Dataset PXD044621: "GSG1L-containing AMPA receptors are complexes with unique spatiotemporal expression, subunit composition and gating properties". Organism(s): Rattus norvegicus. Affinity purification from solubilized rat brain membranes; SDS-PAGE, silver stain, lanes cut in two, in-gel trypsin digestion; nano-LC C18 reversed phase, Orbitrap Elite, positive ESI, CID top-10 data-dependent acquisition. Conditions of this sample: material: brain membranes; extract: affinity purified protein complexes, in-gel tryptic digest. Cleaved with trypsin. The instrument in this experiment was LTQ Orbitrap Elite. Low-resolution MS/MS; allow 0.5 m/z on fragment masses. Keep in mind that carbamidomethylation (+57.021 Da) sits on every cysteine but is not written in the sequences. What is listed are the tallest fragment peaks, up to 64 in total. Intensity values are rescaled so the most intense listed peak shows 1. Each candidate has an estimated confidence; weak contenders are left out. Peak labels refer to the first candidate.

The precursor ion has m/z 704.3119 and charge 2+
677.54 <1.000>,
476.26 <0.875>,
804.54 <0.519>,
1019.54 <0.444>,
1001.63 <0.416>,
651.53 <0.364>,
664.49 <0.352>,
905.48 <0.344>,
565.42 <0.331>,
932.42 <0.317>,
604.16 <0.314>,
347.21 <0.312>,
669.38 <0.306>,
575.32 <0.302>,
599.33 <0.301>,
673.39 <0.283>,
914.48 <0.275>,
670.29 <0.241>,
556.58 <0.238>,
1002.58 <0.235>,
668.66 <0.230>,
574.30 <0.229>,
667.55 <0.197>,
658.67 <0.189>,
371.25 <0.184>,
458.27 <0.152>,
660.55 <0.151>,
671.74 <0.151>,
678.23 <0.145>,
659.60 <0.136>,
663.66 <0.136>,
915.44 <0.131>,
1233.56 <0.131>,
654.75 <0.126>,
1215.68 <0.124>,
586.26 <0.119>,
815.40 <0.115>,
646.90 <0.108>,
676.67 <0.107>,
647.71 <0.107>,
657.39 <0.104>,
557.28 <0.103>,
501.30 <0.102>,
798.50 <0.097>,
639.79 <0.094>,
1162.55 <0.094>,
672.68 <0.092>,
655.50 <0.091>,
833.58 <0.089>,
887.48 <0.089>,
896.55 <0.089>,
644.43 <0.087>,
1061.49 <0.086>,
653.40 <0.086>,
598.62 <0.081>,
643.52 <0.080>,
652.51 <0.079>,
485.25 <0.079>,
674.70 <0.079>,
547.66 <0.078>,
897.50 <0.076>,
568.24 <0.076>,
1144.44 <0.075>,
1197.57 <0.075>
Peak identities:
  347.21 y3
  476.26 y4
  575.32 y5
  804.54 y7
  905.48 y8
  1019.54 y9
  574.30 y10^2
  639.79 y11^2
  604.16 b5
  932.42 b8
  1061.49 b9
  1162.55 b10
  1233.56 b11
  458.27 y4-H2O
  557.28 y5-H2O
  673.39 y6-NH3
  887.48 y8-H2O
  371.25 b3-H2O
  485.25 b4-H2O
  586.26 b5-H2O
  815.40 b7-H2O
  914.48 b8-H2O
  1144.44 b10-H2O
  915.44 b8-H2O 13C
Shortlist:
1) (fo)-TMQNTNDVETAR, probability 80%
2) T(fo)MQNTNDVETAR, probability 5%
The doubt is over which residue is modified.
From protein: Catenin beta-1 (Ctnnb1, Q9WU82); Location: 201-212; Protein's organism: Rattus norvegicus